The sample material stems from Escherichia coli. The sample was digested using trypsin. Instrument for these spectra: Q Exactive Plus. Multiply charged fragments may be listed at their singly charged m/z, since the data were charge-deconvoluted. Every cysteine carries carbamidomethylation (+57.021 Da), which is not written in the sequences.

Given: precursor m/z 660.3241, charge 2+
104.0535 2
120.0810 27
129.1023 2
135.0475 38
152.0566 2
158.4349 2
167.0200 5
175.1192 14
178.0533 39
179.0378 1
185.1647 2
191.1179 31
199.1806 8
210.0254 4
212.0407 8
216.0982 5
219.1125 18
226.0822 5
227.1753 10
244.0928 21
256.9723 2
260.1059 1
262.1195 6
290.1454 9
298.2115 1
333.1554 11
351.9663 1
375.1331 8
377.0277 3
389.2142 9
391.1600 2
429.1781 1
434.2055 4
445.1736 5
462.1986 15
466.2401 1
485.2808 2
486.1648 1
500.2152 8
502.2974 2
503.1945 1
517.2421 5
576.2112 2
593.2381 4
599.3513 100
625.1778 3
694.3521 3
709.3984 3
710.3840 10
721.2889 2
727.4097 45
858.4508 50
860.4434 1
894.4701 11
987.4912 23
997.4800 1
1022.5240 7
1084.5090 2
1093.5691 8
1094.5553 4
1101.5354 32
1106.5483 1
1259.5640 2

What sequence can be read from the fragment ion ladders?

From precursor m/z 660.3241 and charge 2+, the neutral mass comes to 1318.634 Da.

y ladder from the C-terminus, baseline water + proton = 19.018:
y1 175.1192: +156.1014 = R
y2 290.1454: +115.0262 = D
y3 389.2142: +99.0688 = V
y4 502.2974: +113.0832 = L/I
y5 599.3513: +97.0539 = P
y6 727.4097: +128.0584 = Q
y7 858.4508: +131.0411 = M
y8 987.4912: +129.0404 = E
y9 1101.5354: +114.0442 = N
Last y -> MH+ (whole peptide): 218.11 = maybe A + F; order not shown

We read the b series from the N-terminus, starting from a proton (1.007):
b2 219.1125: +218.1052 = maybe A + F; order not shown
b3 333.1554: +114.0429 = N
b4 462.1986: +129.0432 = E
b5 593.2381: +131.0395 = M

So far the sequence reads {218.1052}NEMQPLVDR, with masses in place of the unread parts. L is written for L/I.

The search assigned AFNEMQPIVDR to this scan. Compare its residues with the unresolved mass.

- AF: calculated 218.106, observed 218.1052
Total: 1318.634 Da calculated, 1318.634 Da from the precursor.

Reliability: 99%
Explained peaks:
104.0535,immonium M
120.0810,immonium F
175.1192,y1
191.1179,a2
216.0982,int. NE-28
219.1125,b2
226.0822,int. NE-18
244.0928,int. NE
260.1059,int. MQ
262.1195,int. FN
290.1454,y2
333.1554,b3
375.1331,int. NEM
389.2142,y3
391.1600,int. FNE
434.2055,a4
445.1736,b4-17
462.1986,b4
502.2974,y4
503.1945,int. NEMQ
576.2112,b5-17
593.2381,b5
599.3513,y5
709.3984,y6-18
710.3840,y6-17
727.4097,y6
858.4508,y7
987.4912,y8
1084.5090,y9-17
1101.5354,y9